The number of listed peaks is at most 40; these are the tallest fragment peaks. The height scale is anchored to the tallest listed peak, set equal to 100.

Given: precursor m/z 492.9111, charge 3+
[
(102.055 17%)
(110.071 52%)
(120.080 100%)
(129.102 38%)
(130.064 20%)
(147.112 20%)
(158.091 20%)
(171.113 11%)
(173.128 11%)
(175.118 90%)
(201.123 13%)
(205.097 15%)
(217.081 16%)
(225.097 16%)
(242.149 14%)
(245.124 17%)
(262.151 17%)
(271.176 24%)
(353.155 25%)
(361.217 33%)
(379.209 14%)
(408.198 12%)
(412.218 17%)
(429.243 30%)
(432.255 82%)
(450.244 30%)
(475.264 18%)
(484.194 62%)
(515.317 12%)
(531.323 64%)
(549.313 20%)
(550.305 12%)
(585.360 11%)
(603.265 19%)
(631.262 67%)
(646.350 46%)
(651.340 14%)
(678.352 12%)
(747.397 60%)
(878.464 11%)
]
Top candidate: HSGAMFVTDVAVSR
P(correct): 99%
Mods: none; Error: -5.2 ppm; Share of listed intensity explained: 70%; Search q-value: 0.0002; Taxon: Nitrospira moscoviensis; Residues whose order the peaks leave open: H1-S2, G3-A4
Assigned peaks: y1 (175.118), y2 (262.151), y3 (361.217), y4 (432.255), y5 (531.323), y6 (646.350), y7 (747.397), b2 (225.097), b4 (353.155), b5 (484.194), b6 (631.262), y1-NH3 (158.091), y2-NH3 (245.124), a6 (603.265), VA internal (171.113), VT-CO internal (173.128), VT internal (201.123), TD internal (217.081), imm. H (110.071), imm. F (120.080)

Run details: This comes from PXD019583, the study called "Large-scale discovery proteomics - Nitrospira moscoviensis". Sample species: Nitrospira moscoviensis. Recorded for this sample: run type: fraction series; strain: M-1; genome: NZ_CP011801.1; material: cells; medium: NOB mineral salts medium with nitrite; setting: membrane bioreactor, steady state; extract: soluble protein fraction, high pH reversed-phase fractionated; fraction: high pH fraction 5. Protease used: trypsin. Note that the instrument was Q Exactive.